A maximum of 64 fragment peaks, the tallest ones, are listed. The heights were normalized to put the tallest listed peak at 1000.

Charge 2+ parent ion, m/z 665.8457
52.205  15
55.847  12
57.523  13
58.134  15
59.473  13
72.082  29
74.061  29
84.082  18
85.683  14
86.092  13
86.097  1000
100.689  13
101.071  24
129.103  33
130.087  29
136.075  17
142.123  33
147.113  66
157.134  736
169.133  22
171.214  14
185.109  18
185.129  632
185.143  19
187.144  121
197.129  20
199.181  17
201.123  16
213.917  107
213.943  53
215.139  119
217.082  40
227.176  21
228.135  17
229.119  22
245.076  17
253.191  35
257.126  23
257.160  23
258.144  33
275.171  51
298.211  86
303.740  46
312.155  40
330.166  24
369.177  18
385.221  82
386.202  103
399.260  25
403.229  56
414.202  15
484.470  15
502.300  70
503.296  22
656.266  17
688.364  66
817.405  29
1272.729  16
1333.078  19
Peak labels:
y1 +K: 147.113
y2 +Q: 275.171
y3 +Q: 403.229
y4 +V: 502.300
y6 +GE: 688.364
y7 +E: 817.405
b2 +AI: 185.129
b3 +L: 298.211
b4 +T: 399.260
y1-H2O: 129.103
y1-NH3: 130.087
y2-H2O: 257.160
y2-NH3: 258.144
y3-H2O: 385.221
y3-NH3: 386.202
a2: 157.134
int(LT-CO): 187.144
int(LT-H2O): 197.129
int(IL-CO): 199.181
int(EV-CO): 201.123
int(LT): 215.139
int(TD): 217.082
int(IL): 227.176
int(VQ): 228.135
int(EV): 229.119
int(DE): 245.076
int(QQ): 257.126
int(LTD-H2O): 312.155
int(LTD): 330.166
imm(V): 72.082
imm(T): 74.061
imm(K-NH3): 84.082
imm(L/I): 86.097
imm(Q): 101.071
Proposed sequence: AILTDEGEVQQK, 99%
Mass error: -0.6 ppm
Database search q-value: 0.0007
From protein: Glucokinase (FTRO_0030260, A0A3F3H0D9)
Location: 19-30
Neutral mass: 1329.677 Da
Cleavage: one end was not made by the enzyme
Order not shown by the fragments: A1-I2, G7-E8

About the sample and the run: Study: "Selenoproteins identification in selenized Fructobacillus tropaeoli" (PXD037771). Material from Fructobacillus tropaeoli was analysed. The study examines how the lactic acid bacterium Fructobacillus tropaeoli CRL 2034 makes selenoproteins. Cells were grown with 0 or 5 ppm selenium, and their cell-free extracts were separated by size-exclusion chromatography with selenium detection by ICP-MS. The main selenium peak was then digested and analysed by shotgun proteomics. Sample conditions: strain: CRL 2034; material: cell-free extract; medium: MRSf; time: 24 h growth; extract: size-exclusion chromatography selenium peak fraction, trypsin digest. The peptides come from proteins digested with trypsin. Fragmentation by HCD; spectra measured on Q Exactive HF.